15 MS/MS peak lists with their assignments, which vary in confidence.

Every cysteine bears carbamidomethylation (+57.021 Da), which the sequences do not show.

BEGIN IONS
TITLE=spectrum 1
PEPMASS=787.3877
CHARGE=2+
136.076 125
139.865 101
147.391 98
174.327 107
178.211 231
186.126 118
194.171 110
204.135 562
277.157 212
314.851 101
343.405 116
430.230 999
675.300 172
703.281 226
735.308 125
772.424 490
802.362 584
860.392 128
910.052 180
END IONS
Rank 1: IYECHVGIATPEGK (prob. 90%)
Calculated monoisotopic mass: 1572.7606 Da; Mass error: +0.1 ppm; Intensity explained: 69%
Peak identities: 204.135 = y2, 430.230 = y4, 772.424 = y8, 277.157 = b2, 703.281 = b5, 802.362 = b6, 186.126 = y2-H2O, 136.076 = immonium Y

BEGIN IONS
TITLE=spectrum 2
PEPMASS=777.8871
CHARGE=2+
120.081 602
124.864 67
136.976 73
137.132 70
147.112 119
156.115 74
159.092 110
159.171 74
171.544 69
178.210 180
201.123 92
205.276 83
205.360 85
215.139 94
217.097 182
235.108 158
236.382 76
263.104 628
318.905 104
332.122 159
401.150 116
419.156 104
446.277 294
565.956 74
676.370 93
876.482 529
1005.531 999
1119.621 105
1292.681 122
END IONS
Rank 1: FDSSIESITEWLK (prob. 99%)
Calculated monoisotopic mass: 1553.7613 Da; Mass error: -1.1 ppm; Intensity explained: 74%
Peak identities: 147.112 = y1, 446.277 = y3, 676.370 = y5, 876.482 = y7, 1005.531 = y8, 1292.681 = y11, 263.104 = b2, 332.122 = b3-H2O, 419.156 = b4-H2O, 235.108 = a2, 201.123 = int. SI, 215.139 = int. IT, 120.081 = immonium F, 159.092 = immonium W

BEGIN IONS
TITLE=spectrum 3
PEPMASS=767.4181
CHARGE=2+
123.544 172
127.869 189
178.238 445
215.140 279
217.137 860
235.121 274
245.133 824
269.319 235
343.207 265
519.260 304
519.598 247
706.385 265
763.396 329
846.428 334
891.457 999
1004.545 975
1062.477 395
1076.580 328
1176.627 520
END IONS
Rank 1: MLLTALQSTSEALR (prob. 90%)
Calculated monoisotopic mass: 1532.8232 Da; Mass error: -1.0 ppm; Intensity explained: 58%; Species: Trichoplusia ni
Peak identities: 763.396 = y7, 891.457 = y8, 1004.545 = y9, 1176.627 = y11, 245.133 = b2, 217.137 = a2, 215.140 = int. LT

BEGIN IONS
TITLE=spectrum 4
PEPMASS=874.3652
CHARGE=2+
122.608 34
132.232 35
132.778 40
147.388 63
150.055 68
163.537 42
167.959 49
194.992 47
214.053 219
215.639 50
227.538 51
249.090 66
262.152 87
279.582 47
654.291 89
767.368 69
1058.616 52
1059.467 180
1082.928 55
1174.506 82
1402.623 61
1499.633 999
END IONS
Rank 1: TM(+15.99)PGGNDYELYNDSR (prob. 90%)
Calculated monoisotopic mass: 1746.7155 Da; Mass error: +0.2 ppm; Intensity explained: 63%; Species: Trichoplusia ni
Peak identities: 262.152 = y2, 654.291 = y5, 767.368 = y6, 1059.467 = y8, 1174.506 = y9, 1499.633 = y13, 249.090 = b2

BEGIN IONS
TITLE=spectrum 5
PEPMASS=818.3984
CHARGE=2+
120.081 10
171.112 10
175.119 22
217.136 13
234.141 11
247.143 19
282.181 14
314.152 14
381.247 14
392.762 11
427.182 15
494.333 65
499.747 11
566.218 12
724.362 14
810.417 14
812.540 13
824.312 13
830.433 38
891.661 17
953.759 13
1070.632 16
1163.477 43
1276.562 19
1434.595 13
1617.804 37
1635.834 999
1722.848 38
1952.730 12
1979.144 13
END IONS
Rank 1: VFILSSYYEETER (prob. 90%)
Calculated monoisotopic mass: 1634.7828 Da; Mass error: -0.3 ppm; Intensity explained: 7%; Species: Trichoplusia ni
Peak identities: 175.119 = y1, 1163.477 = y9, 1276.562 = y10, 247.143 = b2, 120.081 = immonium F

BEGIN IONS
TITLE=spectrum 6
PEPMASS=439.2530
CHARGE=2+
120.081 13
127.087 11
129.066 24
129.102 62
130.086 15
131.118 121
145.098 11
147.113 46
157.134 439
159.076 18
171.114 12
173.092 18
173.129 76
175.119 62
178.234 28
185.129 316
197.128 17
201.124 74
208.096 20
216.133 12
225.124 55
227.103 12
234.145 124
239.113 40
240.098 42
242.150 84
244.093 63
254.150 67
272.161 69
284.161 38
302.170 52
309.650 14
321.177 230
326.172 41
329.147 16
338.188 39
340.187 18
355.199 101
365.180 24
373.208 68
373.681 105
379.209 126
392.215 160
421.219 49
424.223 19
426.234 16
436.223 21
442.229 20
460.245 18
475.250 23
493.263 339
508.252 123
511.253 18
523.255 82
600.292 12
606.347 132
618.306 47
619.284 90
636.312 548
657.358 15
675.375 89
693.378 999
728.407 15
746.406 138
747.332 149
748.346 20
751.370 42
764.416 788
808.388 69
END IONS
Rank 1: IASLTASSK (prob. 99%)
Calculated monoisotopic mass: 876.4916 Da; Mass error: -0.2 ppm; Intensity explained: 63%
Peak identities: 147.113 = y1, 234.145 = y2, 321.177 = y3, 392.215 = y4, 493.263 = y5, 606.347 = y6, 693.378 = y7, 764.416 = y8, 185.129 = b2, 272.161 = b3, 129.102 = y1-H2O, 130.086 = y1-NH3, 216.133 = y2-H2O, 475.250 = y5-H2O, 338.188 = y7-H2O 2+, 746.406 = y8-H2O, 254.150 = b3-H2O, 157.134 = a2, 145.098 = int. TA-CO, 159.076 = int. AS, 173.092 = int. TA, 173.129 = int. SL-CO, 201.124 = int. SL, 284.161 = int. SLT-H2O, 302.170 = int. SLT, 373.208 = int. ASLT

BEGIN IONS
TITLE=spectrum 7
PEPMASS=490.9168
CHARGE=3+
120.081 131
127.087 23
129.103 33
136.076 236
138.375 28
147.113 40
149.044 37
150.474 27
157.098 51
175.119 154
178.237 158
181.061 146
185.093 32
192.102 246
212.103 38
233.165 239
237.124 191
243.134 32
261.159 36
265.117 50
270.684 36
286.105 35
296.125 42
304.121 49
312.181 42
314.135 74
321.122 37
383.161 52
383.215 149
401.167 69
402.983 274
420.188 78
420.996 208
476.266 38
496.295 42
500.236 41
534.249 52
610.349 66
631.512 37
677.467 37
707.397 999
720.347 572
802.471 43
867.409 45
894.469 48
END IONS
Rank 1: YTPSESVPNLAHR (prob. 99%)
Calculated monoisotopic mass: 1469.7263 Da; Mass error: +1.5 ppm; Intensity explained: 42%
Peak identities: 175.119 = y1, 312.181 = y2, 383.215 = y3, 496.295 = y4, 610.349 = y5, 707.397 = y6, 265.117 = b2, 237.124 = a2, 296.125 = int. PSE-H2O, 314.135 = int. PSE, 401.167 = int. PSES, 500.236 = int. PSESV, 136.076 = immonium Y

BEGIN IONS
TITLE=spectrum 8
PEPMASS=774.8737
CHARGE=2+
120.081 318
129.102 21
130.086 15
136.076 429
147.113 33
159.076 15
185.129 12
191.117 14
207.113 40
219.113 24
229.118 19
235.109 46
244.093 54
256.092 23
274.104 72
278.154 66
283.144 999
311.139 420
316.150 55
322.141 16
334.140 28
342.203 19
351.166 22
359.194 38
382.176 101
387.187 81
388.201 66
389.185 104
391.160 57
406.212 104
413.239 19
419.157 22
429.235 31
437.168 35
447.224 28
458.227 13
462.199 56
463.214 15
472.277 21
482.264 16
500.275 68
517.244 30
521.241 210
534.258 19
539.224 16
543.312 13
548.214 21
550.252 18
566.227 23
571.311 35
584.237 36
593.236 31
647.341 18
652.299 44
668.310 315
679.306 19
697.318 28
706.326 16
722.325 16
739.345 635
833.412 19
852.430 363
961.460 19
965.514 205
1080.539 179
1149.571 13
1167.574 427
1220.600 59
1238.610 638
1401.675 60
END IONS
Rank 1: FYASDLIAFDQMK (prob. 99%)
Calculated monoisotopic mass: 1547.7330 Da; Mass error: -0.1 ppm; Intensity explained: 93%; Species: Trichoplusia ni
Peak identities: 147.113 = y1, 278.154 = y2, 406.212 = y3, 521.241 = y4, 668.310 = y5, 739.345 = y6, 852.430 = y7, 965.514 = y8, 1080.539 = y9, 1167.574 = y10, 1238.610 = y11, 1401.675 = y12, 311.139 = b2, 382.176 = b3, 584.237 = b5, 697.318 = b6, 129.102 = y1-H2O, 130.086 = y1-NH3, 388.201 = y3-H2O, 389.185 = y3-NH3, 722.325 = y6-NH3, 1149.571 = y10-H2O, 1220.600 = y11-H2O, 566.227 = b5-H2O, 679.306 = b6-H2O, 283.144 = a2, 159.076 = int. AS, 185.129 = int. IA, 191.117 = int. AF-CO, 207.113 = int. YA-CO, 219.113 = int. AF, 229.118 = int. DL, 235.109 = int. YA, 244.093 = int. DQ, 256.092 = int. ASD-H2O, 274.104 = int. ASD, 316.150 = int. SDL, 322.141 = int. YAS, 334.140 = int. AFD, 342.203 = int. DLI, 387.187 = int. ASDL, 391.160 = int. FDQ, 413.239 = int. DLIA, 429.235 = int. SDLI, 437.168 = int. YASD, 447.224 = int. IAFD, 462.199 = int. AFDQ, 120.081 = immonium F, 136.076 = immonium Y

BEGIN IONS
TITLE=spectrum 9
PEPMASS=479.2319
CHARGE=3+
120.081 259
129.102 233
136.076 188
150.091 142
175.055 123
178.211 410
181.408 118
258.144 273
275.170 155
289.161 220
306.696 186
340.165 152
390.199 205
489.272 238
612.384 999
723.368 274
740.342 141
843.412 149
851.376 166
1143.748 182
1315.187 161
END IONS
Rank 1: GPNAQSSASFVDQK (prob. 90%)
Calculated monoisotopic mass: 1434.6739 Da; Mass error: -0.0 ppm; Intensity explained: 36%; Species: Trichoplusia ni
Peak identities: 275.170 = y2, 390.199 = y3, 489.272 = y4, 723.368 = y6, 340.165 = b4, 129.102 = y1-H2O, 258.144 = y2-NH3, 120.081 = immonium F

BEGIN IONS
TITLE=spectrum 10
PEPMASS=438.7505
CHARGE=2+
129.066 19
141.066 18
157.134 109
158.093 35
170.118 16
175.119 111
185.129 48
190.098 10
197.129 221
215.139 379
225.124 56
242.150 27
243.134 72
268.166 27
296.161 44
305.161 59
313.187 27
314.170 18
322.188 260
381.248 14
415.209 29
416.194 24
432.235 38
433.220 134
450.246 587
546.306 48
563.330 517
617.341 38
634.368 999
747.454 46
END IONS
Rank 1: ELALQFR (prob. 99%)
Calculated monoisotopic mass: 875.4865 Da; Mass error: -0.1 ppm; Intensity explained: 91%; Species: Trichoplusia ni
Peak identities: 175.119 = y1, 322.188 = y2, 450.246 = y3, 563.330 = y4, 634.368 = y5, 747.454 = y6, 243.134 = b2, 314.170 = b3, 158.093 = y1-NH3, 305.161 = y2-NH3, 432.235 = y3-H2O, 433.220 = y3-NH3, 546.306 = y4-NH3, 617.341 = y5-NH3, 225.124 = b2-H2O, 296.161 = b3-H2O, 215.139 = a2, 157.134 = int. LA-CO, 185.129 = int. LA, 242.150 = int. LQ, 313.187 = int. ALQ

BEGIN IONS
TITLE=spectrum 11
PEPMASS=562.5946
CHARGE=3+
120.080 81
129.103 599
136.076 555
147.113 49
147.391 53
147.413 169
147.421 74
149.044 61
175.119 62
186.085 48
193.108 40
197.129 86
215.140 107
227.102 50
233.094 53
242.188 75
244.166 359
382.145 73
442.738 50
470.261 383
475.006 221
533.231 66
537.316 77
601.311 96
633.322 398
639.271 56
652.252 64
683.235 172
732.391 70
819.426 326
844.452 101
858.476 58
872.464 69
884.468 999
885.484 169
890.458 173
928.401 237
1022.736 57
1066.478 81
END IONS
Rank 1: M(+15.99)AYDEGLASVYPEPK (prob. 99%)
Calculated monoisotopic mass: 1684.7654 Da; Mass error: -2.1 ppm; Intensity explained: 49%
Peak identities: 147.113 = y1, 244.166 = y2, 470.261 = y4, 633.322 = y5, 732.391 = y6, 819.426 = y7, 890.458 = y8, 382.145 = b3, 683.235 = b6, 129.103 = y1-H2O, 227.102 = int. PE, 136.076 = immonium Y

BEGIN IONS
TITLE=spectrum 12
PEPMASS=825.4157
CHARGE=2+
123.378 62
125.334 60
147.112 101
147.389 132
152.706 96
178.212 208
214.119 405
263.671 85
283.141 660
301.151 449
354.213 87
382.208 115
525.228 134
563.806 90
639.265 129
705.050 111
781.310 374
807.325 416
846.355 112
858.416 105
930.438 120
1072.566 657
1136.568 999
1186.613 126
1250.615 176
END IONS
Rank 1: VNSVNPTVIM(+15.99)TEMAK (prob. 65%); VNSVNPTVIMTEM(+15.99)AK (prob. 25%)
Too few site-determining ions to place the modification firmly.
Species: Trichoplusia ni
Peak identities for the first candidate: 147.112 = y1, 1136.568 = y10, 1250.615 = y11, 214.119 = b2, 301.151 = b3, 1072.566 = y10-CH4SO, 1186.613 = y11-CH4SO, 283.141 = b3-H2O, 382.208 = b4-H2O

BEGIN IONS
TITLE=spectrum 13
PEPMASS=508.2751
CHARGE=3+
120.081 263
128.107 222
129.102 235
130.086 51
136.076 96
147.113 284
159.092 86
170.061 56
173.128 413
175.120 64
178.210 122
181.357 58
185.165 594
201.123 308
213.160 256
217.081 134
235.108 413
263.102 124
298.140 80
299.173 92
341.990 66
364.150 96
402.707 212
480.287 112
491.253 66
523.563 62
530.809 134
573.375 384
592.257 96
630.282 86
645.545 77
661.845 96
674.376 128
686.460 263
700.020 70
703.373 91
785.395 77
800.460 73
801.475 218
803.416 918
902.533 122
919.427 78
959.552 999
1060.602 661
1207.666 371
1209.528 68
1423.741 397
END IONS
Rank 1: VTDFTGTDIGQLKK (prob. 99%)
Calculated monoisotopic mass: 1521.8039 Da; Mass error: -0.3 ppm; Intensity explained: 64%; Species: Trichoplusia ni
Peak identities: 147.113 = y1, 573.375 = y5, 686.460 = y6, 801.475 = y7, 902.533 = y8, 959.552 = y9, 480.287 = y9 2+, 1060.602 = y10, 530.809 = y10 2+, 1207.666 = y11, 661.845 = y12 2+, 1423.741 = y13, 201.123 = b2, 129.102 = y1-H2O, 130.086 = y1-NH3, 703.373 = y13-H2O 2+, 298.140 = b3-H2O, 173.128 = a2, 217.081 = int. TD, 235.108 = int. DF-CO, 263.102 = int. DF, 299.173 = int. IGQ, 364.150 = int. TDF, 120.081 = immonium F

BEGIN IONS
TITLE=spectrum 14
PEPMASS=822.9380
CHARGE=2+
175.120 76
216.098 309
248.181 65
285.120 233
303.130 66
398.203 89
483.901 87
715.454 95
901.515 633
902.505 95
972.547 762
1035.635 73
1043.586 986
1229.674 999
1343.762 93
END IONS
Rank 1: SQSLWAAGEALLAATR (prob. 99%)
Calculated monoisotopic mass: 1643.8631 Da; Mass error: -1.0 ppm; Intensity explained: 91%; Species: Trichoplusia ni
Peak identities: 175.120 = y1, 715.454 = y7, 901.515 = y9, 972.547 = y10, 1043.586 = y11, 1229.674 = y12, 216.098 = b2, 303.130 = b3, 285.120 = b3-H2O, 398.203 = b4-H2O

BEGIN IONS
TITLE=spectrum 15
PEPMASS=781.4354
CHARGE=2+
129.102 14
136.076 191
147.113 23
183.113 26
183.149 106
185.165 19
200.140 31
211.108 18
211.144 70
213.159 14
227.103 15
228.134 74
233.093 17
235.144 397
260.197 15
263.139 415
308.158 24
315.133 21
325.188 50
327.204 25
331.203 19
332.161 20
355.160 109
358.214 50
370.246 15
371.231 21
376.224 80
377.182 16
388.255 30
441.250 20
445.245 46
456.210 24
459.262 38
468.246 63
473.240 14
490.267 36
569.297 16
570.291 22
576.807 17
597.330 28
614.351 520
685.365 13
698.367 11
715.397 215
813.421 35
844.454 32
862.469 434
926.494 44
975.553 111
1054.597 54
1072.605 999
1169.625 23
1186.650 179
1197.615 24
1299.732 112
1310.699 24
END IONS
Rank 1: YVLNPIFTPEQIK (prob. 99%)
Calculated monoisotopic mass: 1560.8552 Da; Mass error: +0.7 ppm; Intensity explained: 92%
Peak identities: 147.113 = y1, 260.197 = y2, 388.255 = y3, 614.351 = y5, 715.397 = y6, 862.469 = y7, 975.553 = y8, 1072.605 = y9, 1186.650 = y10, 1299.732 = y11, 263.139 = b2, 376.224 = b3, 490.267 = b4, 129.102 = y1-H2O, 370.246 = y3-H2O, 371.231 = y3-NH3, 597.330 = y5-NH3, 698.367 = y6-NH3, 844.454 = y7-H2O, 1054.597 = y9-H2O, 1169.625 = y10-NH3, 358.214 = b3-H2O, 473.240 = b4-NH3, 570.291 = b5-NH3, 235.144 = a2, 183.149 = int. PI-CO, 185.165 = int. VL-CO, 200.140 = int. LN-CO, 211.144 = int. PI, 213.159 = int. VL, 227.103 = int. PE, 228.134 = int. LN, 325.188 = int. LNP, 327.204 = int. VLN, 355.160 = int. PEQ, 456.210 = int. TPEQ, 459.262 = int. PIFT, 468.246 = int. PEQI, 136.076 = immonium Y

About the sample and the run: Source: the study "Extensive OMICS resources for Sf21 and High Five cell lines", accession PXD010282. Species in the dataset: Spodoptera frugiperda and Trichoplusia ni. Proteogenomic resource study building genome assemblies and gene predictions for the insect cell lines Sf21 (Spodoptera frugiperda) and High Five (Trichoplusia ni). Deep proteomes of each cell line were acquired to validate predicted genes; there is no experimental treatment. Digestion of the proteins employed trypsin. The peak lists were processed by MaxQuant, which moves fragments of known charge to their 1+ m/z.